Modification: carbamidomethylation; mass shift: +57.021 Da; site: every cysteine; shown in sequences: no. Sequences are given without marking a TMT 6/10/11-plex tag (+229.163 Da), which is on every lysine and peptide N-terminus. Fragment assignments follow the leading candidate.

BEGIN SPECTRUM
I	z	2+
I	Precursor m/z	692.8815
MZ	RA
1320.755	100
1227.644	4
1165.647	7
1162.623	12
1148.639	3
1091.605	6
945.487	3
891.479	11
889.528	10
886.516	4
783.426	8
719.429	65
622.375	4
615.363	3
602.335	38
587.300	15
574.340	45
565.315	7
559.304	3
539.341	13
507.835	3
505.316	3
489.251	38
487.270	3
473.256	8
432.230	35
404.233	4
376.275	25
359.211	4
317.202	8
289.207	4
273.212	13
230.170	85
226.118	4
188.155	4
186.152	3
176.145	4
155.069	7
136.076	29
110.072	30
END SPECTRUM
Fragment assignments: 376.275 is y1+ | 539.341 is y2+ | 783.426 is y4+ | 317.202 is b1+ | 432.230 is b2+ | 489.251 is b3+ | 602.335 is b4+ | 622.375 is y3-CH4SO+ | 719.429 is y4-CH4SO+ | 945.487 is b7-CH4SO+ | 289.207 is a1+ | 404.233 is a2+ | 574.340 is a4+ | 136.076 is Imm-Y | 230.170 is cleaved tag
Proposed peptides:
  SDGIPM(+15.99)YK - very high, 99%
Elemental formula: C56[13C]8H103N11[15N]2O18S
Monoisotopic mass: 1383.7474 Da
Share of listed intensity explained: 60%
Bonds covered: 6 of 7
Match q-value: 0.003
Species: Homo sapiens
Stretches of unproven order: P5-M6

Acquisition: Sample origin: Homo sapiens. Conditions of this sample: material: secretome (cell culture supernatant). The proteins were cleaved with trypsin. For these measurements the instrument was Q Exactive.